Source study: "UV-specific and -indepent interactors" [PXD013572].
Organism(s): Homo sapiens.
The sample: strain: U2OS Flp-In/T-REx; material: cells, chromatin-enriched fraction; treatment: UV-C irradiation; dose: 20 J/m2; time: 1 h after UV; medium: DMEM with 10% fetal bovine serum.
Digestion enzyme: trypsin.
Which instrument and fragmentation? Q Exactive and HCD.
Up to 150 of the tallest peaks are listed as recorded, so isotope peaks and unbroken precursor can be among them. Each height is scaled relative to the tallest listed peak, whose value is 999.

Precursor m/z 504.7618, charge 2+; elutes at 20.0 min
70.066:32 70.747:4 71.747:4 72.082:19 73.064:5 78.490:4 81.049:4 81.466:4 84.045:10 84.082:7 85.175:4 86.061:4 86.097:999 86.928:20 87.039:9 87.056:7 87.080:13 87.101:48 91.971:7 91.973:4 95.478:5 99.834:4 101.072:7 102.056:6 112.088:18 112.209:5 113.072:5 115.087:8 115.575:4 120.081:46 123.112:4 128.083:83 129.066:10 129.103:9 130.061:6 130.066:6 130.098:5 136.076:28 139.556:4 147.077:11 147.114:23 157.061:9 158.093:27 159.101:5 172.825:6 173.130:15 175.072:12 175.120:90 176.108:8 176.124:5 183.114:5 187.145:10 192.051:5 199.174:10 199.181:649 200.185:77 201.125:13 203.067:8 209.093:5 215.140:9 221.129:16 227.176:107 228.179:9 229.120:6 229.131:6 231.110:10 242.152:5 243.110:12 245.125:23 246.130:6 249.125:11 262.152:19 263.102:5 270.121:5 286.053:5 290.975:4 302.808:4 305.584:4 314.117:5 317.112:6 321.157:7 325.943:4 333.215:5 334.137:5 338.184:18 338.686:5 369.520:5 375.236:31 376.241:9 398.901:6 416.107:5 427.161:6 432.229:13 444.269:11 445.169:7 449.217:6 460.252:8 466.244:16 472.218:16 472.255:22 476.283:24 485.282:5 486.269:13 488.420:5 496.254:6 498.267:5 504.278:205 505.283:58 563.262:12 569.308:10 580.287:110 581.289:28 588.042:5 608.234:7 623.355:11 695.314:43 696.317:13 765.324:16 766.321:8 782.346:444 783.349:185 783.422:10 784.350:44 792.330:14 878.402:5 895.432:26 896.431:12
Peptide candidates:
- LISDNQYR	0.99
Intensity explained: 73% | Cleavages seen: 7 of 7 | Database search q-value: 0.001 | Protein match: DNA replication licensing factor MCM3 (MCM3, P25205) | Protein positions: 39-46 | Taxon: Homo sapiens | Neutral mass: 1007.509 Da | Termini: one end was not made by the enzyme
Fragment ions: 175.120 y1, 338.184 y2, 466.244 y3, 580.287 y4, 695.314 y5, 782.346 y6, 895.432 y7, 227.176 b2, 158.093 y1-NH3, 321.157 y2-NH3, 449.217 y3-NH3, 563.262 y4-NH3, 765.324 y6-NH3, 878.402 y7-NH3, 199.181 a2, 173.130 int(IS-CO), 175.072 int(SD-CO), 183.114 int(IS-H2O), 201.125 int(IS), 203.067 int(SD), 243.110 int(NQ), 317.112 int(SDN), 445.169 int(SDNQ), 84.045 imm Q-NH3, 86.097 imm L/I, 87.056 imm N, 101.072 imm Q, 112.088 imm R-NH3, 136.076 imm Y, 176.124 y1 iso1, 200.185 a2 iso1, 228.179 b2 iso1, 581.289 y4 iso1, 696.317 y5 iso1, 766.321 y6-NH3 iso1, 783.349 y6 iso1, 784.350 y6 iso2, 896.431 y7 iso1